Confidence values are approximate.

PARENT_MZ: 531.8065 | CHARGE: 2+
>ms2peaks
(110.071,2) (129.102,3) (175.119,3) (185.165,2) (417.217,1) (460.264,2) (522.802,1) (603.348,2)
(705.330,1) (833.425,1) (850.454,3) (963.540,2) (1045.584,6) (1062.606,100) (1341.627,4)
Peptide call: VLKFDRER (0.90)
Mods: none | Chemical formula: C47H79N15O13 | Error: +0.3 ppm | Matched intensity: 88% | Cleavages seen: 4 of 7 | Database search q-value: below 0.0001 | Organism: Escherichia coli | Neutral mass: 1061.598 Da
Fragment matches: 175.119 y1 | 185.165 a2 | 417.217 y6-NH3++ | 460.264 y3 | 522.802 parent-H2O++ | 603.348 b5 | 705.330 y5-NH3 | 833.425 y6-NH3 | 850.454 y6 | 963.540 y7 | 1062.606 parent

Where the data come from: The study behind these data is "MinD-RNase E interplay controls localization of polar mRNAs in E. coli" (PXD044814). Origin (species): Escherichia coli. Sample details: strain: chi1488 (minicell-producing); material: minicells (cell poles); extract: anti-GFP pull-down of MS2-GFP-bound RNA, on-bead tryptic digest. Proteins were subjected to digestion with trypsin. The measurements were made on Q Exactive Plus. Peaks come from MaxQuant's processed lists, in which most multiply charged fragments are given as 1+.